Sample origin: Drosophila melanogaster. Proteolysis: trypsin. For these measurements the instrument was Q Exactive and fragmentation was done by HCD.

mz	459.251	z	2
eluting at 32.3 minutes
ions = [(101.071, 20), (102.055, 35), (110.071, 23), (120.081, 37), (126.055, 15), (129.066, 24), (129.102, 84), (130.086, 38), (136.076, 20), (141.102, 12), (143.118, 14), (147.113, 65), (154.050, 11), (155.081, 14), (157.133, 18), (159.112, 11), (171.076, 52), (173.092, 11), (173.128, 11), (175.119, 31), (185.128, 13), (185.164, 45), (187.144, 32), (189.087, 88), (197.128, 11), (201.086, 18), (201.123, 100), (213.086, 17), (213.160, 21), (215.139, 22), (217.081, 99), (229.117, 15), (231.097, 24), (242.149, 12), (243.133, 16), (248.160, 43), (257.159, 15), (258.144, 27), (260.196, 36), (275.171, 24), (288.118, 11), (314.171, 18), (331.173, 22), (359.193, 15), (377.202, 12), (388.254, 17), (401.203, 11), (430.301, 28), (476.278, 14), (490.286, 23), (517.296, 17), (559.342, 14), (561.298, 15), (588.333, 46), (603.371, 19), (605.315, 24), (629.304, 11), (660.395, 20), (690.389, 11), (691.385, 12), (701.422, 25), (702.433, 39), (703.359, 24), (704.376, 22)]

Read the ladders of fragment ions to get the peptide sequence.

A neutral mass of 916.487 Da follows from the precursor at m/z 459.251 with charge 2+.

y ladder from the C-terminus, baseline water + proton = 19.018:
y1 147.113: +128.095 = K
y2 275.171: +128.058 = Q
y3 388.254: +113.083 = L/I
y4 517.296: +129.042 = E
y5 588.333: +71.037 = A
y6 701.422: +113.089 = L/I
From the last y ion to the whole peptide (MH+): 216.07 = a gap (could be D + T, or E + S, in either order)

b series from the N-terminal end, starting value H+ (1.007):
b2 217.081: +216.074 = a gap (could be C + L/I, or D + T, or E + S, in either order)
b4 401.203: +184.122 = a gap (could be A + L/I, in either order)

The steps fix (216.074 Da)LAELQK, where a mass stands for residues that they leave open. Any L could be I.

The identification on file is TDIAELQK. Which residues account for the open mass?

- TD: calculated 216.075, observed 216.074
The whole peptide comes to 916.487 Da, against 916.487 measured.

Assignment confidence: 99%
Peaks accounted for:
- imm. Q, 101.07
- imm. E, 102.06
- y1-H2O, 129.10
- y1-NH3, 130.09
- y1, 147.11
- a2, 189.09
- b2, 217.08
- y2-H2O, 257.16
- y2-NH3, 258.14
- y2, 275.17
- internal IAE, 314.17
- y3, 388.25
- b4, 401.20
- y4, 517.30
- y5, 588.33
- y6, 701.42